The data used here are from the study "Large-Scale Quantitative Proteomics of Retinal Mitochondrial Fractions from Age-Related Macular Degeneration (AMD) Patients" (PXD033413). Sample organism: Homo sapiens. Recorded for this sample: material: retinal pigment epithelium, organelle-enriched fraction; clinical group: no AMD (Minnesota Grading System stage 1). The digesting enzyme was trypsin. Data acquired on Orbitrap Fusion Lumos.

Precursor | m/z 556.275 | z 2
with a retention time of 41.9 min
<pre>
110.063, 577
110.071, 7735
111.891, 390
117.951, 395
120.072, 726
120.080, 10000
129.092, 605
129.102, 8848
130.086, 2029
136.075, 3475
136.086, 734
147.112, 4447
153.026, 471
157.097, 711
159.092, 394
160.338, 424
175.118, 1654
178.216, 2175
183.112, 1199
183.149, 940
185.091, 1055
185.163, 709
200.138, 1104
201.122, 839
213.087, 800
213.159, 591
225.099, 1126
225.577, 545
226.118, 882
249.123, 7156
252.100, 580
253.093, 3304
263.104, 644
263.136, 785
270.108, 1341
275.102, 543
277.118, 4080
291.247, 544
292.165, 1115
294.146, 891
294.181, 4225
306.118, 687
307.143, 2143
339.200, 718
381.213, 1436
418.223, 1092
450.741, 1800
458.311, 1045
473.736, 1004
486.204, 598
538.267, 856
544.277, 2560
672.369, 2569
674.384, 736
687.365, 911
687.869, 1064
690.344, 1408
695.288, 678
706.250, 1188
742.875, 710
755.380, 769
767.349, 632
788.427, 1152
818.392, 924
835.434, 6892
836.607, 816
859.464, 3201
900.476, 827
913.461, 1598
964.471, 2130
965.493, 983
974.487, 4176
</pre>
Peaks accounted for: 147.112 y1 +K, 294.181 y2 +F, 381.213 y3 +S, 544.277 y4 +Y, 672.369 y5 +K, 835.434 y6 +Y, 418.223 y6^2+, 964.471 y7 +E, 277.118 b2 +FE, 129.102 y1-H2O, 130.086 y1-NH3, 473.736 y7-H2O^2+, 249.123 a2, 292.165 int YK, 120.080 F immonium, 136.075 Y immonium
Best candidate: FEYKYSFK
Assignment confidence: 99%
Chemical formula: C56H74N10O14 | Calculated monoisotopic mass: 1110.5386 Da | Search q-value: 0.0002 | Protein match: Protein ERGIC-53 (LMAN1, P49257) | Position in protein: 46-53 | Neutral mass: 1110.535 Da | Order not fixed by the main ion series: none